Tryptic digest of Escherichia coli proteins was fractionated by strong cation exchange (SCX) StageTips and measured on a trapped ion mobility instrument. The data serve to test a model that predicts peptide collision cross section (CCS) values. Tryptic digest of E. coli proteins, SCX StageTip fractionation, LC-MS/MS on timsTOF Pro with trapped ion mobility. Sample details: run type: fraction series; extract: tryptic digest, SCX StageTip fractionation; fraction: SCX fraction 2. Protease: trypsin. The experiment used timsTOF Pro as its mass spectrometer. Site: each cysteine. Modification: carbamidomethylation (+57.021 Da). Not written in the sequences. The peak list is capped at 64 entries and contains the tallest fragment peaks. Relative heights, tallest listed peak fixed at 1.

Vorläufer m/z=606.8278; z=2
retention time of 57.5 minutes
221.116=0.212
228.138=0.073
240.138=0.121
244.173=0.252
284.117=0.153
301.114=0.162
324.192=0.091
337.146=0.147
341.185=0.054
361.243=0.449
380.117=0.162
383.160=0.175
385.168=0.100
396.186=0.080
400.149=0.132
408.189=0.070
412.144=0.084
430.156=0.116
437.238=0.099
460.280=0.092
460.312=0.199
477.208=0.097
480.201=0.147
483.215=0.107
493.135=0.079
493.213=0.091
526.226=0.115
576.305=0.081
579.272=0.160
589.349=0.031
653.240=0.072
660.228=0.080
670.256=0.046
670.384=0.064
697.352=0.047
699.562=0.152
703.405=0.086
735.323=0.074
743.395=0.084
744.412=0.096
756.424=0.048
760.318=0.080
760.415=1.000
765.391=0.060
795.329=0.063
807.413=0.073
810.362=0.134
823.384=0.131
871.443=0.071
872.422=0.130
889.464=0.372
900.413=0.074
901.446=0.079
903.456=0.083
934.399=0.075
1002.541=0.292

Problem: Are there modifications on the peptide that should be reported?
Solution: Affirmative: cyclisation to pyroglutamate on the N-terminus.

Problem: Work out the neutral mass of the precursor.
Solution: Neutral mass: 1211.641 Da; formula: (m/z − 1.00728) × 2.

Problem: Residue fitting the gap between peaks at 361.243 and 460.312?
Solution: Observed 99.069, residue mass 99.068, matched to valine (V).

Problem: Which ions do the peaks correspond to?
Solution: y(3)+ 361.243; y(4)+ 460.312; y(5)+ 589.349; y(6)+ 703.405; y(7)+ 760.415; y(8)+ 889.464; y(9)+ 1002.541; b(3)+ 324.192; y(7)-NH3+ 743.395; y(8)-H2O+ 871.443; y(8)-NH3+ 872.422; b(7)-H2O+ 735.323; internal EGN 301.114; internal EGNE 430.156

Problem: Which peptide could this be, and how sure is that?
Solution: (pyro)-QVLEGNEVTLK - secure

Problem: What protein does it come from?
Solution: Glycolate oxidase iron-sulfur subunit (glcF, P52074), residues 57 to 67.

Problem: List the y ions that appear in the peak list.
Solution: y3, y4, y5, y6, y7, y8 and y9.

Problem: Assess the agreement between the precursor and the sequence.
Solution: Calculated m/z 606.8272 implies an error of +1.1 ppm.